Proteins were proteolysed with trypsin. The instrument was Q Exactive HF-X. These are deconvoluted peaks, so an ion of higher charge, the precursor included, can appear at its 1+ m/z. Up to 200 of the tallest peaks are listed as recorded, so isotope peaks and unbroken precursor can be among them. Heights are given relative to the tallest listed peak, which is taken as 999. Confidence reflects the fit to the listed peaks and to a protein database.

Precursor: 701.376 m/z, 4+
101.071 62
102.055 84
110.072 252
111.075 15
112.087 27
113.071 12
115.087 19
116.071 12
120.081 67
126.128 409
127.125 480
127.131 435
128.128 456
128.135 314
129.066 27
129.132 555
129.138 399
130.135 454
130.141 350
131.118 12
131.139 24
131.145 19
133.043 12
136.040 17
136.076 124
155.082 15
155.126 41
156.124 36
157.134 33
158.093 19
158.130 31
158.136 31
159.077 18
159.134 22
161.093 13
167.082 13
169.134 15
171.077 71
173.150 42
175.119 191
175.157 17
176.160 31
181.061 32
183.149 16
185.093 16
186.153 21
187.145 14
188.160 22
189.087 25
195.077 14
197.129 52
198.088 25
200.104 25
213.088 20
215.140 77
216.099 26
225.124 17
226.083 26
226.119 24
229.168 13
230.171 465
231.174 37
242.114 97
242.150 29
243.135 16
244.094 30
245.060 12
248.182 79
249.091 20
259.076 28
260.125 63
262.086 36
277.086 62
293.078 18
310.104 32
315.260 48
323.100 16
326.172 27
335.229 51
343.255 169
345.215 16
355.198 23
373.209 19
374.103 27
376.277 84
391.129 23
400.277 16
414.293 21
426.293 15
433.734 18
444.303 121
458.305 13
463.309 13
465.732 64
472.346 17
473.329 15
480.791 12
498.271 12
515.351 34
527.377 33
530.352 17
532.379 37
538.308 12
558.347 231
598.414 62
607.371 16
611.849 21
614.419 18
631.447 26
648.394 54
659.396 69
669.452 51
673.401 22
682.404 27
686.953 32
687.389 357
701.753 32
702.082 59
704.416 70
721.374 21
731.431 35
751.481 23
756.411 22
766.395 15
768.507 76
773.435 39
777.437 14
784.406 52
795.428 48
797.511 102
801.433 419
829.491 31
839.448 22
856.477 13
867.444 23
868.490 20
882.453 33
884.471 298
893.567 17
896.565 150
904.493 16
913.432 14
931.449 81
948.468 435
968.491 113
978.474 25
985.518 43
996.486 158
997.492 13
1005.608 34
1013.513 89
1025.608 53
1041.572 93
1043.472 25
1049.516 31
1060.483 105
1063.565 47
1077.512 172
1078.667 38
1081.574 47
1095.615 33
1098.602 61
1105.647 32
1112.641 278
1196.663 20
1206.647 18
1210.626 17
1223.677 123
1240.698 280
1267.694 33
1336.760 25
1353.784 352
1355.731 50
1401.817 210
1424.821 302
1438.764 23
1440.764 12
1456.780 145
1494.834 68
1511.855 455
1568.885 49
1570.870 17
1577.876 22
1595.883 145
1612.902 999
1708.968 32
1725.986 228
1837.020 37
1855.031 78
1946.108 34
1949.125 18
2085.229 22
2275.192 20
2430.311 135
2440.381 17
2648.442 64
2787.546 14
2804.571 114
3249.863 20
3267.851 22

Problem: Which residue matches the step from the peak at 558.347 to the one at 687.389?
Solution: Difference 129.042, in line with glutamate (E) (residue mass 129.043).

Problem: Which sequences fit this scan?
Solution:
#1 (+229.16)-LTNENM(+15.99)EITSALQSEQHVK(+229.16)R (almost certain)

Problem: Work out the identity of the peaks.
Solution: y1 (175.119), y2 (532.379), y3 (631.447), y4 (768.507), y5 (896.565), y6 (1025.608), y7 (1112.641), y8 (1240.698), y9 (1353.784), y10 (1424.821), y11 (1511.855), y12 (1612.902), y12+++ (538.308), y13 (1725.986), y14 (1855.031), b1 (343.255), b2 (444.303), b3 (558.347), b4 (687.389), b5 (801.433), b6 (948.468), b7 (1077.512), y1-NH3 (158.093), y2-NH3 (515.351), y3-NH3 (614.419), y4-NH3 (751.481), y7-NH3 (1095.615), y8-NH3 (1223.677), y8-H2O++ (611.849), y9-NH3 (1336.760), y11-NH3 (1494.834), y12-NH3 (1595.883), y13-NH3 (1708.968), y14-H2O (1837.020), b2-H2O (426.293), b5-NH3 (784.406), b6-CH4SO (884.471), b6-NH3 (931.449), b7-CH4SO (1013.513), b7-NH3 (1060.483), a1 (315.260), a3 (530.352), a4 (659.396), a5 (773.435), a7 (1049.516), SA internal (159.077), TS-CO internal (161.093), TS-H2O internal (171.077), IT-CO internal (187.145), TS internal (189.087), IT-H2O internal (197.129), TN-H2O internal (198.088), IT internal (215.140), TN internal (216.099), EI-H2O internal (225.124), NE-H2O internal (226.083), TSA-H2O internal (242.114), LQ internal (242.150), EI internal (243.135), NE internal (244.094), M(+15.99)E-CO internal (249.091), M(+15.99)E-H2O internal (259.076), TSA internal (260.125), NM(+15.99) internal (262.086), M(+15.99)E internal (277.086), ITSA internal (373.209), ENM(+15.99) internal (391.129), Q immonium (101.071), E immonium (102.055), H immonium (110.072), R-NH3 immonium (112.087), tag ion (230.171), reporter ion (126.128), reporter ion (127.125), reporter ion (127.131), reporter ion (128.128), reporter ion (128.135), reporter ion (129.132), reporter ion (129.138), reporter ion (130.135), reporter ion (130.141), reporter ion (131.139), reporter ion (131.145), H immonium isotope (111.075), tag ion isotope (231.174)

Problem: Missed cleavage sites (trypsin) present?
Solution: 1 missed: after K19.

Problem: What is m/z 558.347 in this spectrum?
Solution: At m/z 558.347: b3, corresponding to the first 3 residues (LTN), charge 1+.

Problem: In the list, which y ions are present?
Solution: y1, y2, y3, y4, y5, y6, y7, y8, y9, y10, y11, y12, y13 and y14.